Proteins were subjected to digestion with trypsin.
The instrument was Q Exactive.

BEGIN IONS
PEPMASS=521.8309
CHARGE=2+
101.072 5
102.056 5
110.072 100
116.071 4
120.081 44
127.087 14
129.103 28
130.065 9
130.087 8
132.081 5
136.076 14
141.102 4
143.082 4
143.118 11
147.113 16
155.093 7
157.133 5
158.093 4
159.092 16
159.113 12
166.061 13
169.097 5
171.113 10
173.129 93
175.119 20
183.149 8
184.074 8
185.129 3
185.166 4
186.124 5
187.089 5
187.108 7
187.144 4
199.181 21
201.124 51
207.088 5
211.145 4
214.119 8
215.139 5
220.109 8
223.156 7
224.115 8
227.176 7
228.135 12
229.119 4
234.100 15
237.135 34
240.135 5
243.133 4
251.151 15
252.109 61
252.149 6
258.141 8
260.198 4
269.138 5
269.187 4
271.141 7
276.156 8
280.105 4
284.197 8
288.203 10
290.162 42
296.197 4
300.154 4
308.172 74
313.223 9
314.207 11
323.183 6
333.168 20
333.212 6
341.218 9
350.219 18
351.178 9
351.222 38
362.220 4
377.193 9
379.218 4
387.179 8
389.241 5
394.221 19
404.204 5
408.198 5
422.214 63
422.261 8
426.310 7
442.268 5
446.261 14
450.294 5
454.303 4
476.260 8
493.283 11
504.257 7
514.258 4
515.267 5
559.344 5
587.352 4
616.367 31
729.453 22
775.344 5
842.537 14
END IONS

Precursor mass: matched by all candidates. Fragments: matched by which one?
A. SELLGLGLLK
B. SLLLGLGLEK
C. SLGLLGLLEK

Option: B; peptide: SLLLGLGLEK. The b and y ion matches total 2 for A, 10 for B and 7 for C.

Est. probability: 99%
Peak labels:
102.056	imm. E
129.103	y1-H2O
130.087	y1-NH3
147.113	y1
173.129	a2
201.124	b2
228.135	internal GLG
276.156	y2
284.197	internal LLG
296.197	b3-H2O
300.154	internal GLE
314.207	b3
341.218	internal LGLG
389.241	y3
446.261	y4
559.344	y5
616.367	y6
729.453	y7
842.537	y8